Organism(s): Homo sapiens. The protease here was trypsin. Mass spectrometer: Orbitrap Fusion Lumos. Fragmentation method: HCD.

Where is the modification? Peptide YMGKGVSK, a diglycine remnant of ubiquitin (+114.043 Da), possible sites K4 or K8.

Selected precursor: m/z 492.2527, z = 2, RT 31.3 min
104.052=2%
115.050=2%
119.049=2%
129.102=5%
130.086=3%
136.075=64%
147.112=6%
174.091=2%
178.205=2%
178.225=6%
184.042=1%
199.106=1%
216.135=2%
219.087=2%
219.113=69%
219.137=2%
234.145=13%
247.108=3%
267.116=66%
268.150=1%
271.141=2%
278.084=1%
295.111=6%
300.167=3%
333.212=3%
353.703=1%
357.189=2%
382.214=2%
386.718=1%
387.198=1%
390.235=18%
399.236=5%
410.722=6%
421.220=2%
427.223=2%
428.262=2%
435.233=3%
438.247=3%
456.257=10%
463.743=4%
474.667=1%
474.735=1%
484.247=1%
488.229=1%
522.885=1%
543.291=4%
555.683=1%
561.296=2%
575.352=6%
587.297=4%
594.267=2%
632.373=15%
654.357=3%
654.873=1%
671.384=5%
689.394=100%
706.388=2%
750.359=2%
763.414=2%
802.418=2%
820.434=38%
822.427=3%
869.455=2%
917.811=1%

The location is K4: YMGK(gg)GVSK. Putting the modification on K4 matches y1 at 147.112, y2 at 234.145 and y4 at 390.235; putting it on K8 does not.

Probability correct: 99%
Marked peaks: 689.394 -> y6, 267.116 -> a2, 136.075 -> imm(Y), 820.434 -> y7, 390.235 -> y4, 632.373 -> y5, 234.145 -> y2, 456.257 -> int(GK(gg)GV), 295.111 -> b2, 147.112 -> y1, 410.722 -> y7++, 129.102 -> y1-H2O, 671.384 -> y6-H2O, 399.236 -> int(K(gg)GV), 300.167 -> int(GK(gg)), 333.212 -> y3, 130.086 -> y1-NH3, 104.052 -> imm(M), 216.135 -> y2-H2O, 357.189 -> int(GK(gg)G), 750.359 -> b6, 802.418 -> y7-H2O, 594.267 -> b4, 488.229 -> int(MGK(gg)G)